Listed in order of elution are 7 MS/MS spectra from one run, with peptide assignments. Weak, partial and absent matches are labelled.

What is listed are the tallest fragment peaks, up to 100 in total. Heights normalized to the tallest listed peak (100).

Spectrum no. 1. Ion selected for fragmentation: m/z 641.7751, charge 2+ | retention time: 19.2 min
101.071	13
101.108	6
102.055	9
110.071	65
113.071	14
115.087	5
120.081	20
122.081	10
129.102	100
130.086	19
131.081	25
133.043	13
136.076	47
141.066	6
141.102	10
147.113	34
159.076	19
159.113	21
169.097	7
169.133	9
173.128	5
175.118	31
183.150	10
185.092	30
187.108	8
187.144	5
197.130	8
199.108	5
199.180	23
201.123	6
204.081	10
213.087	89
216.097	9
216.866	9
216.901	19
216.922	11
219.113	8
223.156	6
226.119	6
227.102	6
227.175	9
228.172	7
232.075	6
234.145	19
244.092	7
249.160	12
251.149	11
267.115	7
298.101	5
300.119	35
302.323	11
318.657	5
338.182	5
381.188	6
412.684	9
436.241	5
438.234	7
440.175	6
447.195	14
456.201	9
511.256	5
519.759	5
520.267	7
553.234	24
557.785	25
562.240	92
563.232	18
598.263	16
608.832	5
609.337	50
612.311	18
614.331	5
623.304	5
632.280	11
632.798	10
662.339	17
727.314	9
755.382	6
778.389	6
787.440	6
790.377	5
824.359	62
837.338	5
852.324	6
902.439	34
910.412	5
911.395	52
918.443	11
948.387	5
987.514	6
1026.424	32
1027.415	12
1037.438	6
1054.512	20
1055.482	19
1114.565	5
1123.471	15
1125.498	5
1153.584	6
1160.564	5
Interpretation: GTPDSPEC[+57.0215]GFSK isolated at M+1, 0.99
Fragment annotation:
101.108,imm(K)
102.055,imm(E)
120.081,imm(F)
129.102,y1-H2O
130.086,y1-NH3
131.081,a2
133.043,imm(C(cam))
141.066,b2-H2O
147.113,y1
159.076,b2
234.145,y2
300.119,PDS internal
412.684,y7++
438.234,y4
440.175,b5-H2O
447.195,y8-H2O++
456.201,y8++
553.234,y10-H2O++
562.240,y10++
598.263,y5
727.314,y6
824.359,y7
911.395,y8
1026.424,y9
1123.471,y10

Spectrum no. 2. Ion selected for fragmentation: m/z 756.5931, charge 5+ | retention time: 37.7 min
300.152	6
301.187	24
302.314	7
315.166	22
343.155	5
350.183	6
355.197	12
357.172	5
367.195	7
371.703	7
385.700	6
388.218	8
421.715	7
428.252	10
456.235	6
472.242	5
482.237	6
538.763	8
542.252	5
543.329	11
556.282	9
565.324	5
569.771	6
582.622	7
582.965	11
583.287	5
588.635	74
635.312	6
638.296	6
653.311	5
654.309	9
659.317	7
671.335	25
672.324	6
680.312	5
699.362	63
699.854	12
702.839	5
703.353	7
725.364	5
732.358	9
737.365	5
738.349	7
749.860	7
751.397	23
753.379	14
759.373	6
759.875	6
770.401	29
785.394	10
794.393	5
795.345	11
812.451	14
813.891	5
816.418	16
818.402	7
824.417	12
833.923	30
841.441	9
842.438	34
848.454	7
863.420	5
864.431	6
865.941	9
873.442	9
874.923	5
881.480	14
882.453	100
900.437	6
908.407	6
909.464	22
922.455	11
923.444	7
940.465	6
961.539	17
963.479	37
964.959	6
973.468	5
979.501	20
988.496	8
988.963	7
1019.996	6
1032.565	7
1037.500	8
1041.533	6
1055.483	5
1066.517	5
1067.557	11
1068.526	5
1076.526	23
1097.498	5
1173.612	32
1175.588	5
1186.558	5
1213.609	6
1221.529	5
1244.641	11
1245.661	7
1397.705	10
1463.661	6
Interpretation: TNVIENVAPLPEKGPELPDPPATPSENKPSDNKPGK isolated at M+2, 0.90
Fragment annotation:
301.187,y3
315.166,b3
355.197,PEK internal
367.195,PPAT internal
421.715,y8++
428.252,b4
543.329,y5
556.282,y16+++
588.635,y17+++
654.309,b6-NH3
659.317,y19+++
671.335,b6
699.362,y13++
753.379,b7-NH3
770.401,b7
785.394,y15++
824.417,b8-NH3
833.923,y16++
841.441,b8
842.438,y8
873.442,y17-H2O++
882.453,y17++
909.464,y26+++
979.501,y28+++
988.496,y19++
1067.557,y10-NH3
1213.609,y11
1397.705,y13

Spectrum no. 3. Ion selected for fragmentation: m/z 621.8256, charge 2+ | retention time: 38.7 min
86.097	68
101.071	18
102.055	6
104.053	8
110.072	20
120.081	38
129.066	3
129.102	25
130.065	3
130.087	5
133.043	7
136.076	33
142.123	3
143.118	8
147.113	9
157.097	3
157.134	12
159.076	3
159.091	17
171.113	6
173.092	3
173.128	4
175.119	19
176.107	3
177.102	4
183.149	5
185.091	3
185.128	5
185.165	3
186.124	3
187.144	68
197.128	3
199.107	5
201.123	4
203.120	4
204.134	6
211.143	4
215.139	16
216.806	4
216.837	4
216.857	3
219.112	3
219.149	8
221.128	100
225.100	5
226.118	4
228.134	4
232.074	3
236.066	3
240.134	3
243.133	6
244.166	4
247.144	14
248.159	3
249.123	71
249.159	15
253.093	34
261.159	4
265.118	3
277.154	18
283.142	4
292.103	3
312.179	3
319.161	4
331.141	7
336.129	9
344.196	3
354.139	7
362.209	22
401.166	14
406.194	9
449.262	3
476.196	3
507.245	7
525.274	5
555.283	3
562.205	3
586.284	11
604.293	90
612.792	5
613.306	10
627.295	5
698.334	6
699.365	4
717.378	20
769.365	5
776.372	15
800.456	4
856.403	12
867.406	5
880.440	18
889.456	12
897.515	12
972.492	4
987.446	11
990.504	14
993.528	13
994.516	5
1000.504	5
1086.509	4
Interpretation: TFLYIPTSDGK isolated at M+1, 0.99
Fragment annotation:
86.097,imm(L/I)
120.081,imm(F)
129.102,y1-H2O
130.087,y1-NH3
136.076,imm(Y)
147.113,y1
171.113,PT-CO internal
183.149,IP-CO internal
186.124,y2-H2O
199.107,PT internal
204.134,y2
211.143,IP internal
221.128,a2
249.123,b2
249.159,LY-CO internal
261.159,FL internal
277.154,LY internal
319.161,y3
344.196,b3-H2O
362.209,b3
401.166,PTSD internal
406.194,y4
507.245,y5
525.274,b4
586.284,y6-H2O
604.293,y6
699.365,y7-H2O
717.378,y7
880.440,y8
993.528,y9

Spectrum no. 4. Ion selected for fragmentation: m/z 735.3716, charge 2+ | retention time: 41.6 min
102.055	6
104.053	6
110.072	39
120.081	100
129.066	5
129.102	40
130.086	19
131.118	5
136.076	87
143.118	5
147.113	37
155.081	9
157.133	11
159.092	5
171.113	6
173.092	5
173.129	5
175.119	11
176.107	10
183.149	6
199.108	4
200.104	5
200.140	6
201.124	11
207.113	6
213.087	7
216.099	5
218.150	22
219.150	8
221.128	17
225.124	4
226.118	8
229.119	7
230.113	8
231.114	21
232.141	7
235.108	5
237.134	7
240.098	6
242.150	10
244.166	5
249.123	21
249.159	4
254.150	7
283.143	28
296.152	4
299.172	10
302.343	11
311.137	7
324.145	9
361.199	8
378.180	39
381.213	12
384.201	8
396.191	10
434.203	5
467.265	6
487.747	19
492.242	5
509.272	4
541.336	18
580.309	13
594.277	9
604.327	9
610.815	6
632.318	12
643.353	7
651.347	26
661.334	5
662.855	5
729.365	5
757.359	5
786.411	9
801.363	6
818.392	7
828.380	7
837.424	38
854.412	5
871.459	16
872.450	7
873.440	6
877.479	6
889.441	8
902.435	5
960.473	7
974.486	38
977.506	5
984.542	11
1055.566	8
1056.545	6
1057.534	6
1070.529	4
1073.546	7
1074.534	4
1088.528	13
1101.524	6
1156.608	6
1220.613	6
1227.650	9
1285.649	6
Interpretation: FTFVHWAAQYAK isolated at M+1, 0.99
Fragment annotation:
110.072,imm(H)
120.081,imm(F)
129.102,y1-H2O
130.086,y1-NH3
136.076,imm(Y)
147.113,y1
159.092,imm(W)
200.104,AQ internal
200.140,y2-H2O
201.124,y2-NH3
207.113,YA-CO internal
218.150,y2
221.128,a2
231.114,b2-H2O
235.108,YA internal
237.134,VH internal
249.123,b2
296.152,HW-CO internal
324.145,HW internal
378.180,b3-H2O
381.213,y3
384.201,FVH internal
396.191,b3
434.203,AAQY internal
487.747,y8++
492.242,y4-NH3
509.272,y4
580.309,y5
604.327,a5
610.815,y10++
632.318,b5
651.347,y6
661.334,y11++
818.392,b6
837.424,y7
889.441,b7
960.473,b8
974.486,y8
1070.529,b9-H2O
1073.546,y9
1088.528,b9
1220.613,y10

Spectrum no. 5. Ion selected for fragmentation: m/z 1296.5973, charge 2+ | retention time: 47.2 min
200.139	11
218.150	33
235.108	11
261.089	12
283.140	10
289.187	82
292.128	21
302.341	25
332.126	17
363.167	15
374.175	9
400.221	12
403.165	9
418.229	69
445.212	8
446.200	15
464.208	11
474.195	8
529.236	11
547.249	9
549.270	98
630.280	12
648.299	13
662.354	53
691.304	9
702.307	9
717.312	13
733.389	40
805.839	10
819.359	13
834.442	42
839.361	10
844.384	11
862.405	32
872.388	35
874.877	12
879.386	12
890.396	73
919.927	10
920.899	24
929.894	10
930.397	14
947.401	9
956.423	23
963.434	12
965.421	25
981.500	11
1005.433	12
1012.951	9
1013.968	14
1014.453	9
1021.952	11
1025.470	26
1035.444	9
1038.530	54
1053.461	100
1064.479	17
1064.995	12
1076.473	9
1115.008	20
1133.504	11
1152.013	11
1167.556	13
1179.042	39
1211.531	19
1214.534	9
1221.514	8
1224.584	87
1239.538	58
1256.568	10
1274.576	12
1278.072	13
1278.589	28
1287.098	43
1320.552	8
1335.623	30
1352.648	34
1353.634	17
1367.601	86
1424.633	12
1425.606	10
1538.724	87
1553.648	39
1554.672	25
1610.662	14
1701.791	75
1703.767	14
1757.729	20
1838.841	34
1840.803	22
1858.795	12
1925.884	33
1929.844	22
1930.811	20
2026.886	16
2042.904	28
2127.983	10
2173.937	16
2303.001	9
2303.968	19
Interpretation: YAGATTTSHYWQGEGFTALMEAAK isolated at M+1, 0.99
Fragment annotation:
200.139,y2-H2O
218.150,y2
235.108,b2
261.089,ME internal
289.187,y3
292.128,b3
332.126,MEA internal
363.167,b4
374.175,LME internal
400.221,y4-H2O
403.165,MEAA internal
418.229,y4
445.212,ALME internal
446.200,b5-H2O
464.208,b5
547.249,b6-H2O
549.270,y5
648.299,b7-H2O
662.354,y6
733.389,y7
805.839,b15++
834.442,y8
862.405,a9
872.388,b9-H2O
879.386,b16++
890.396,b9
919.927,y16++
920.899,b17-H2O++
929.894,b17++
930.397,b17++ M+1
956.423,b18-H2O++
963.434,y17++
965.421,b18++
981.500,y9
1012.951,b19-H2O++
1013.968,y18++
1021.952,b19++
1025.470,a10
1035.444,b10-H2O
1038.530,y10
1053.461,b10
1064.479,y19++
1115.008,y20++
1152.013,b21++
1167.556,y11
1179.042,y22++
1214.534,b23-NH3++
1221.514,b11-H2O
1224.584,y12
1239.538,b11
1287.098,prec-H2O++
1335.623,y13-NH3
1352.648,y13
1367.601,b12
1424.633,b13
1538.724,y14
1553.648,b14
1610.662,b15
1701.791,y15
1757.729,b16
1838.841,y16
1840.803,b17-H2O
1858.795,b17
1925.884,y17
1929.844,b18
2042.904,b19
2127.983,y19
2173.937,b20
2303.001,b21

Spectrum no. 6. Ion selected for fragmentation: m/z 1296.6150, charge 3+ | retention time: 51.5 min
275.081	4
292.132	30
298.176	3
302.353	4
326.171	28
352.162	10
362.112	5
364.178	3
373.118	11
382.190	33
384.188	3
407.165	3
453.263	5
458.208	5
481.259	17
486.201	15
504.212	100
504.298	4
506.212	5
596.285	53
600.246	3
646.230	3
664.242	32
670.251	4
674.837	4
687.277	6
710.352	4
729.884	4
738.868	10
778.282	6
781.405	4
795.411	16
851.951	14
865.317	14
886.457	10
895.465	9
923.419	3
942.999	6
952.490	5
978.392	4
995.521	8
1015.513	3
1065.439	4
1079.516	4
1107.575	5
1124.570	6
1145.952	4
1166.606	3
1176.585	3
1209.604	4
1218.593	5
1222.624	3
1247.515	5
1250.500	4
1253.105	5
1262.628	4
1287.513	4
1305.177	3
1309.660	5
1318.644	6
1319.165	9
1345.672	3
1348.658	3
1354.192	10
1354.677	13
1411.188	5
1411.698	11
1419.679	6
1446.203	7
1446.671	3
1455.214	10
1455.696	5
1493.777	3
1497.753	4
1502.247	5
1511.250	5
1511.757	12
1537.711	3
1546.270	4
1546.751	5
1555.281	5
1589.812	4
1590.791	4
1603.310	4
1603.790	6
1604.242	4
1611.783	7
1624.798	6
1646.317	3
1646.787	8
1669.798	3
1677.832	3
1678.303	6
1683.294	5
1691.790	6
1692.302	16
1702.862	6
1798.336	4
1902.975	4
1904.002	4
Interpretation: MLHVDPTERPTAAGLLSLSGSN[+0.9840]TSSLANSLSNC[+57.0215]PDLC[+57.0215] isolated at M+1, 0.70 or MLHVDPTERPTAAGLLSLSGSNTSSLAN[+0.9840]SLSNC[+57.0215]PDLC[+57.0215] isolated at M+1, 0.15
Fragment annotation (top candidate):
275.081,NC[+57.0215] internal
292.132,y2
326.171,PDL internal
352.162,HVD internal
362.112,SNC[+57.0215] internal
364.178,b3-H2O
373.118,C[+57.0215]PD internal
382.190,b3
407.165,y3
453.263,a4
481.259,b4
486.201,y4-H2O
504.212,y4
596.285,b5
646.230,y5-H2O
664.242,y5
674.837,b12++
710.352,b13++
738.868,b14++
778.282,y6
795.411,b15++
851.951,b16++
865.317,y7
886.457,b17-H2O++
895.465,b17++
923.419,b8
942.999,b18-H2O++
978.392,y8
995.521,b19++
1015.513,b20-NH3++
1065.439,y9
1079.516,b9
1166.606,b23-H2O++
1176.585,b10
1250.500,y11
1262.628,b25++
1319.165,b26++
1345.672,b27-H2O++
1348.658,b12
1354.677,b27++
1411.698,b28++
1419.679,b13
1446.203,b29-H2O++
1455.214,b29++
1511.757,b30++
1546.270,b31-H2O++
1546.751,b31-NH3++
1555.281,b31++
1589.812,b15
1603.310,b32-H2O++
1603.790,b32-NH3++
1683.294,b33-H2O++
1692.302,b33++
1702.862,b16
1798.336,b35++
1902.975,b18

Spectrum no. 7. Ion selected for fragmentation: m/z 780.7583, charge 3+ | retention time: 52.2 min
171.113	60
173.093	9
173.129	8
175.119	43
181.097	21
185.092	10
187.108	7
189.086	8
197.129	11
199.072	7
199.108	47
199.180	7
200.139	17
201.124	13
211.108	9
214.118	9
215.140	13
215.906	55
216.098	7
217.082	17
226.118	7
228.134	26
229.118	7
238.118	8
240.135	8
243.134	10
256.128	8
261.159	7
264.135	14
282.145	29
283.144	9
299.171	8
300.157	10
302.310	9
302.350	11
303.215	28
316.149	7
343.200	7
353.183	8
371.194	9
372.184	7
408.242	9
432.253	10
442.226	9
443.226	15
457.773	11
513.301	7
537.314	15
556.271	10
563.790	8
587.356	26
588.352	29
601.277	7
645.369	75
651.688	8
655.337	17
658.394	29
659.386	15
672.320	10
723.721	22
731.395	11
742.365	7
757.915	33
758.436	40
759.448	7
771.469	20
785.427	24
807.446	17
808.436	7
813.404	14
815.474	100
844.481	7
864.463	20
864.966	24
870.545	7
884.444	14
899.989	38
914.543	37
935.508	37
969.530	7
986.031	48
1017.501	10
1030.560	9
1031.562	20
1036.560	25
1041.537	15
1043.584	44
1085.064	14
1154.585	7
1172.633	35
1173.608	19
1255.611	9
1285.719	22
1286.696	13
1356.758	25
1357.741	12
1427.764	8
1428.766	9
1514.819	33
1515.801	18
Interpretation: GLPTTAANVSAALEEVGLGGVEKR isolated at M+1, 0.99
Fragment annotation:
171.113,b2
173.093,TA internal
175.119,y1
181.097,PT-H2O internal
187.108,VS internal
199.108,PT internal
201.124,EV-CO internal
211.108,EV-H2O internal
214.118,NV internal
215.140,LE-CO internal
228.134,GLG internal
229.118,EV internal
243.134,LE internal
282.145,PTT-H2O internal
300.157,PTT internal
303.215,y2
343.200,SAAL internal
371.194,PTTA internal
408.242,y8++
432.253,y3
457.773,y9++
556.271,PTTAAN internal
588.352,y5
645.369,y6
723.721,y22+++
757.915,y15++
807.446,y16++
815.474,y8
864.463,y17++
864.966,y17++ M+1
899.989,y18++
914.543,y9
935.508,y19++
986.031,y20++
1036.560,y21++
1043.584,y10
1172.633,y11
1285.719,y12
1356.758,y13
1514.819,y15

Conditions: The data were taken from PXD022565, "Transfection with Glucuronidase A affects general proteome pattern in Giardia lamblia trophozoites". This sample is of Giardia duodenalis assemblage B origin. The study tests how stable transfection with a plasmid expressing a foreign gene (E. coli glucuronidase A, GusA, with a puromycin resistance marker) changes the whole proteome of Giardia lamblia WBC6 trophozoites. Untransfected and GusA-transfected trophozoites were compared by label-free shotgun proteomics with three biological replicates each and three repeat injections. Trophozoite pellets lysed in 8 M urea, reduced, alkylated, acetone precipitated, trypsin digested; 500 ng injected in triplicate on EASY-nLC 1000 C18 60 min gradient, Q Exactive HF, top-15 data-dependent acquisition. Sample details: strain: WBC6; material: trophozoites; genotype: wild type (untransfected); medium: modified TYI-S-33. Enzymatic digestion was performed using trypsin. The mass spectrometer used was Q Exactive HF, with HCD as the fragmentation method.